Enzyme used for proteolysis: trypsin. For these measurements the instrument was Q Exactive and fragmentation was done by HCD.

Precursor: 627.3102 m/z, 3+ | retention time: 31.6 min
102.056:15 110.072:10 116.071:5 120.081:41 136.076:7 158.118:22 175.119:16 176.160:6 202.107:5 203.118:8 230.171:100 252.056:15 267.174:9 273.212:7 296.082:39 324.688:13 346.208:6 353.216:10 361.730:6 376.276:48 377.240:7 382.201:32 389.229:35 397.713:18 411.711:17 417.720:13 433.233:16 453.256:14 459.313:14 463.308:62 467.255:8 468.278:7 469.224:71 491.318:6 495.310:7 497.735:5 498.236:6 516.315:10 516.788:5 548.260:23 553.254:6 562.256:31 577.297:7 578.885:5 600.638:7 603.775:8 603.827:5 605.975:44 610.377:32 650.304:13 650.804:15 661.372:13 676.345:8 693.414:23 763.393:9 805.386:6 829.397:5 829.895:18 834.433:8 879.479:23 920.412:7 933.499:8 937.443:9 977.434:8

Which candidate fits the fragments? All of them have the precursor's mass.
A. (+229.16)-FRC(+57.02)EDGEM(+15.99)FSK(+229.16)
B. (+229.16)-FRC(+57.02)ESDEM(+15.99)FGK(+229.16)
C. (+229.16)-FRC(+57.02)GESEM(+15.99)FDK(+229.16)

Chosen: A ((+229.16)-FRC(+57.02)EDGEM(+15.99)FSK(+229.16)). Counting the matched b and y ions gives 10 for A, 4 for B and 4 for C.

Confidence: high
Explained peaks:
| m/z | ion |
|---|---|
| 376.28 | y1 |
| 463.31 | y2 |
| 610.38 | y3 |
| 377.24 | b1 |
| 267.17 | b2++ |
| 411.71 | b4++ |
| 937.44 | b5 |
| 469.22 | b5++ |
| 497.74 | b6++ |
| 562.26 | b7++ |
| 693.41 | y4-CH4SO |
| 879.48 | y6-CH4SO |
| 516.32 | b2-NH3 |
| 676.35 | b3-NH3 |
| 805.39 | b4-NH3 |
| 920.41 | b5-NH3 |
| 977.43 | b6-NH3 |
| 553.25 | b7-H2O++ |
| 605.98 | prec-CH4SO+++ |
| 102.06 | imm. E |
| 120.08 | imm. F |
| 230.17 | cleaved tag |
| 498.24 | b6++ M+1 |